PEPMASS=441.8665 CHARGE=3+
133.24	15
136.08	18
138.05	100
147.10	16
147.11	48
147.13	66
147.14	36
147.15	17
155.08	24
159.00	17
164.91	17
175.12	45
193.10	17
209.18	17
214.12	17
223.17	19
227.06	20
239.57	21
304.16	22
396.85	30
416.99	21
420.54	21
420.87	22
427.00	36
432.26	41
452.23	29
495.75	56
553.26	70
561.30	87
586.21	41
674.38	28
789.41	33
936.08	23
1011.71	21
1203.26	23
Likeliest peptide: AM[Oxidation]DSNDIEKER
Est. probability: 99%
Elemental formula: C51H86N16O23S
Calculated mass: 1322.5772 Da
Backbone bonds with an ion: 9 of 10
Precursor neutral mass: 1322.578 Da
Annotation:
133.24	15 ?
136.08	18 ?
138.05	100 ?
147.10	16 ?
147.11	48 ?
147.13	66 ?
147.14	36 ?
147.15	17 ?
155.08	24 b2-CH4SO
159.00	17 ?
164.91	17 ?
175.12	45 y1
193.10	17 ?
209.18	17 ?
214.12	17 ?
223.17	19 ?
227.06	20 ?
239.57	21 ?
304.16	22 y2
396.85	30 ?
416.99	21 ?
420.54	21 prec-CH4SO+++
420.87	22 prec-CH4SO+++ iso1
427.00	36 ?
432.26	41 y3
452.23	29 y7++
495.75	56 y8++
553.26	70 y9++
561.30	87 y4
586.21	41 b6-CH4SO
674.38	28 y5
789.41	33 y6
936.08	23 ?
1011.71	21 ?
1203.26	23 ?

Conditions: The sample was taken from Streptococcus pneumoniae. Cells grown 18 h on Columbia blood agar, washed in PBS, immobilised in LPI flow cells, surface-shaved with trypsin 20 min, overnight digestion, desalted; nanoLC C18, 90 min gradient, Orbitrap DDA HCD, label-free quantification. Conditions of this sample: strain: CCUG 17113; material: intact cells (surface-shaved peptides); medium: Columbia agar with 5% horse blood; time: 18 h (stationary phase); extract: trypsin surface shaving; method: Orbitrap Fusion Lumos, DDA. The protease here was trypsin.